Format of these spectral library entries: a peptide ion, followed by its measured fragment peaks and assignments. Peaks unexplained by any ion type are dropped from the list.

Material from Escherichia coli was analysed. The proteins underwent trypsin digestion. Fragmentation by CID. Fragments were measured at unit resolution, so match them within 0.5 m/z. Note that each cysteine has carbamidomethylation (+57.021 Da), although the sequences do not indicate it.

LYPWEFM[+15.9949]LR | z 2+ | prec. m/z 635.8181
(249.06, 24) (a2)
(497.80, 1000) (y7^2)
(560.01, 34) (b4)
(626.77, 141) (prec-H2O^2)
(994.27, 107) (y7)
(995.37, 38) (y7 isotope)
Confidence: 0.98